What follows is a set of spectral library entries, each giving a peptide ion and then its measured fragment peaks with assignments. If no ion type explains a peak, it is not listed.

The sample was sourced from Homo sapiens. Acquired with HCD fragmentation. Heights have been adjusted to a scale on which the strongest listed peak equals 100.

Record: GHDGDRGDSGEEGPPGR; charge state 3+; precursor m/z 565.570
* 110.072: 8 <immonium H>
* 127.087: 7 <internal GP-CO>
* 145.062: 5 <internal SG>
* 155.082: 8 <internal GP>
* 167.093: 25 <a2>
* 175.119: 23 <y1>
* 195.088: 39 <b2>
* 213.626: 26 <y4++>
* 232.140: 9 <y2>
* 329.193: 93 <y3>
* 426.243: 51 <y4>
* 483.267: 100 <y5>
* 542.206: 10 <b11++>
* 559.570: 7 <parent-H2O+++>
* 612.307: 9 <y6>
* 693.304: 31 <y14++>
* 750.817: 87 <y15++>
Conf.: 0.90

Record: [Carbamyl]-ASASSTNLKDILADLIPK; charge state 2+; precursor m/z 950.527
* 147.113: 8 <y1>
* 184.072: 4 <b2-H2O>
* 202.082: 4 <b2>
* 226.155: 15 <y2-H2O>
* 244.165: 100 <y2>
* 255.108: 8 <b3-H2O>
* 273.119: 8 <b3>
* 300.155: 6 <internal LAD>
* 342.141: 3 <b4-H2O>
* 357.250: 6 <y3>
* 360.150: 6 <b4>
* 429.172: 4 <b5-H2O>
* 470.337: 5 <y4>
* 530.220: 4 <b6-H2O>
* 566.285: 3 <b11++>
* 622.829: 6 <b12++>
* 658.341: 4 <b13++>
* 715.861: 2 <b14++>
* 775.356: 8 <b8>
* 893.508: 3 <y17++>
* 941.519: 3 <parent-H2O++>
* 942.006: 7 <parent-NH3++>
* 997.591: 4 <y9>
* 1018.478: 10 <b10>
* 1125.685: 5 <y10>
* 1131.564: 13 <b11>
* 1238.771: 2 <y11>
* 1244.647: 3 <b12>
* 1352.815: 3 <y12>
* 1430.716: 17 <b14>
* 1639.859: 2 <b16-NH3>
* 1656.882: 5 <b16>
* 1657.880: 6 <b16 isotope>
Conf.: 0.99